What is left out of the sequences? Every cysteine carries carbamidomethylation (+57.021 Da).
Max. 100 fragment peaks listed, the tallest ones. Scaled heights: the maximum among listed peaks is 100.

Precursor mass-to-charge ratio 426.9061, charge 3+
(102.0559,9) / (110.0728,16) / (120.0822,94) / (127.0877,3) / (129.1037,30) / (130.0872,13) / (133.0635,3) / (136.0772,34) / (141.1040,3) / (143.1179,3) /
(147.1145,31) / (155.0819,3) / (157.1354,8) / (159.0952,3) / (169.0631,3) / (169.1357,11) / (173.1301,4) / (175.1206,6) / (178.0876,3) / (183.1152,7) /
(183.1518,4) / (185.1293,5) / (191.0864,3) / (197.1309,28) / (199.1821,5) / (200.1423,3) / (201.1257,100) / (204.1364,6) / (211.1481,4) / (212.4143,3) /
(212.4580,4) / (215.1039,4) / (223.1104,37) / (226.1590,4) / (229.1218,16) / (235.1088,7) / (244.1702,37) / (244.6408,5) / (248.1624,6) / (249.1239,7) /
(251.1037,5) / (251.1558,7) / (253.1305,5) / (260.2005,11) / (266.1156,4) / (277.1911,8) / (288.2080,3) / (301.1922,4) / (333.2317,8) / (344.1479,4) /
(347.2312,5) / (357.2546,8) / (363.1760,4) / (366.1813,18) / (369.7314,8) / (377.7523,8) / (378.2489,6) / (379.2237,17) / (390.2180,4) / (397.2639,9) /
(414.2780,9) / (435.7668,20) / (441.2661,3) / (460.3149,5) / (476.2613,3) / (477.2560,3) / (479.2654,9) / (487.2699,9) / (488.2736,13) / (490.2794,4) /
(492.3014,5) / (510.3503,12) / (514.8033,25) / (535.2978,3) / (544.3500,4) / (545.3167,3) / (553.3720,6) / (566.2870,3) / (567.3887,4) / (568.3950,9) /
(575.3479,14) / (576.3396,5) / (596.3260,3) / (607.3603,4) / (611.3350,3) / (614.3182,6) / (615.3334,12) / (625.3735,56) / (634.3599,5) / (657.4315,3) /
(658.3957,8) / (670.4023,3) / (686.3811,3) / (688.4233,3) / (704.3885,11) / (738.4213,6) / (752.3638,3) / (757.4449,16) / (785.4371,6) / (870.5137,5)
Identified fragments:
120.0822 imm F
129.1037 y1-H2O
130.0872 y1-NH3
136.0772 imm Y
147.1145 y1
223.1104 a2
226.1590 y2-H2O
244.1702 y2
251.1037 b2
301.1922 y3
414.2780 y4
441.2661 y8++
514.8033 y9++
596.3260 y10++
Rank 1: SYFVRPDLGPK (confident)
Mass error: +15.3 ppm; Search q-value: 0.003; From protein: Lysine-specific demethylase 3B (KDM3B, Q7LBC6); Protein's organism: Homo sapiens; Measured neutral mass: 1277.696 Da

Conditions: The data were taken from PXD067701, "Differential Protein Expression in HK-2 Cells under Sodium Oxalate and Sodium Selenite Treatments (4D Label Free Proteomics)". The sample was prepared from Homo sapiens. Conditions of this sample: strain: HK-2; material: cells. Proteins were digested with trypsin. How were the spectra acquired? On Q Exactive, using HCD.